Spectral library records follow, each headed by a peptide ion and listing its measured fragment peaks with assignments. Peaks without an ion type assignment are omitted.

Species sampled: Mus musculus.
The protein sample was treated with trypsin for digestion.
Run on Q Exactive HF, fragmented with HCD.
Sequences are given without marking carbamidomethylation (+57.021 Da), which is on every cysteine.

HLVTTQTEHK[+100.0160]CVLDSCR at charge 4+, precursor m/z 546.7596
101.071  125 = imm. Q
110.071  508 = imm. H
133.043  178 = imm. C(cam)
158.092  64 = y1-NH3+
175.121  184 = y1+
201.123  70 = int. VT
203.102  66 = int. TT
223.155  333 = a2+
229.117  47 = int. LD
251.150  620 = b2+
318.124  93 = y2-NH3+
332.207  132 = b3-H2O+
335.149  58 = y2+
350.218  209 = b3+
422.181  612 = y3+
433.256  170 = b4-H2O+
451.267  99 = b4+
519.198  47 = y4-H2O+
520.186  50 = y4-NH3+
534.302  98 = b5-H2O+
537.207  999 = y4+
552.313  40 = b5+
638.320  113 = b10++
650.292  461 = y5+
680.366  50 = b6+
718.333  109 = b11++
749.358  66 = y6+
1137.491  38 = y8+
Posterior probability: 99%

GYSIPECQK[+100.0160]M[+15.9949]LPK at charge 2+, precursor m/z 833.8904
129.102  54 = y1-H2O+
136.075  135 = imm. Y
147.113  50 = y1+
173.128  237 = int. SI-CO
193.097  389 = a2+
199.108  76 = int. PE-CO
201.123  29 = int. SI
221.092  499 = b2+
226.155  58 = y2-H2O+
227.102  148 = int. PE
244.165  395 = y2+
251.104  23 = int. YS
280.130  21 = a3+
290.113  999 = b3-H2O+
308.123  795 = b3+
357.250  64 = y3+
358.177  48 = int. M[+15.9949]LP
403.197  147 = b4-H2O+
440.285  24 = y4-CH4SO+
489.236  20 = int. K[+100.0160]M[+15.9949]L
504.278  70 = y4+
515.191  43 = int. PECQ
517.204  24 = int. CQK[+100.0160]
591.793  122 = y9-CH4SO++
623.793  299 = y9++
680.331  20 = y10++
732.395  53 = y5+
743.301  53 = int. PECQK[+100.0160]
860.446  28 = y6+
956.480  45 = y7-CH4SO+
1020.477  74 = y7+
1149.520  27 = y8+
1182.581  270 = y9-CH4SO+
1246.576  360 = y9+
Posterior probability: 99%

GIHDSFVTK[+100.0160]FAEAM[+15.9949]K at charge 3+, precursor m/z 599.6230
110.072  117 = imm. H
120.081  332 = imm. F
129.102  159 = y1-H2O+
130.086  87 = y1-NH3+
143.118  999 = a2+
147.113  161 = y1+
183.113  28 = int. VT-H2O
201.087  35 = int. AE
201.124  43 = int. VT
219.113  36 = int. FA
230.150  49 = y2-CH4SO+
253.093  74 = int. HD
290.160  38 = b3-H2O+
294.148  73 = y2+
301.186  63 = y3-CH4SO+
308.172  44 = b3+
330.167  63 = int. TK[+100.0160]
365.184  112 = y3+
423.199  49 = b4+
430.230  44 = y4-CH4SO+
494.228  78 = y4+
501.268  111 = y5-CH4SO+
510.233  56 = b5+
565.265  125 = y5+
629.306  44 = a6+
639.285  80 = b6-H2O+
648.335  155 = y6-CH4SO+
657.299  123 = b6+
712.329  156 = y6+
728.372  39 = a7+
738.356  27 = b7-H2O+
756.365  85 = b7+
839.404  59 = b8-H2O+
857.418  36 = b8+
Posterior probability: 99%